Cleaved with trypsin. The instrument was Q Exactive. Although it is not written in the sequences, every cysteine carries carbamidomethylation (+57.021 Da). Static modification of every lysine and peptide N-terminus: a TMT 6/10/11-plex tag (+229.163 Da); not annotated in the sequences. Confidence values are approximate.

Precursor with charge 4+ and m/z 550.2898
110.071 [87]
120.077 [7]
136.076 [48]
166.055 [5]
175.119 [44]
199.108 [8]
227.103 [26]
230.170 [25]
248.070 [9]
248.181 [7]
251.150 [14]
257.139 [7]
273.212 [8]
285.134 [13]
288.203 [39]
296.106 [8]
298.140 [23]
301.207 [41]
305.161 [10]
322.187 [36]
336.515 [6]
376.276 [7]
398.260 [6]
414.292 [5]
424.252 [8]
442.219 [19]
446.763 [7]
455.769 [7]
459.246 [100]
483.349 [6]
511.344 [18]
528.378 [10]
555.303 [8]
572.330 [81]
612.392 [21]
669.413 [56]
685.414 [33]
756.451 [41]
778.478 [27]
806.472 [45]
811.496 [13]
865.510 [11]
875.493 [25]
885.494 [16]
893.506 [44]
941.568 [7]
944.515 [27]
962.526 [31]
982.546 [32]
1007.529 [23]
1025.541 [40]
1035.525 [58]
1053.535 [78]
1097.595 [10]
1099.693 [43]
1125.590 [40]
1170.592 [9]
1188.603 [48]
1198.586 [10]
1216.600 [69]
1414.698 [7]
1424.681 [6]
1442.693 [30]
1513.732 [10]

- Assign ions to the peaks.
  175.119	y1 +R
322.187	y2 +F
459.246	y3 +H
572.330	y4 +L
685.414	y5 +L
756.451	y6 +A
885.494	y7 +E
982.546	y8 +P
301.207	b1 +A
398.260	b2 +P
511.344	b3 +L
612.392	b4 +T
669.413	b5 +G
806.472	b6 +H
893.506	b7 +S
1053.535	b8 +C
1216.600	b9 +Y
1442.693	b11 +PE
1513.732	b12 +A
305.161	y2-NH3
442.219	y3-NH3
555.303	y4-NH3
875.493	b7-H2O
1035.525	b8-H2O
1198.586	b9-H2O
1424.681	b11-H2O
273.212	a1
483.349	a3
778.478	a6
865.510	a7
1025.541	a8
1188.603	a9
1414.698	a11
199.108	int PE-CO
227.103	int PE
248.070	int SC
251.150	int LH
257.139	int HF-CO
285.134	int HF
298.140	int PEA
110.071	imm H
136.076	imm Y
230.170	intact tag

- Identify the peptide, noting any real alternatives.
  APLTGHSCYPEALLHFR [secure]

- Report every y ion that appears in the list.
  y1, y2, y3, y4, y5, y6, y7 and y8.

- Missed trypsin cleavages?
  No missed cleavages.

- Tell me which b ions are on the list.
  b1, b2, b3, b4, b5, b6, b7, b8, b9, b11 and b12.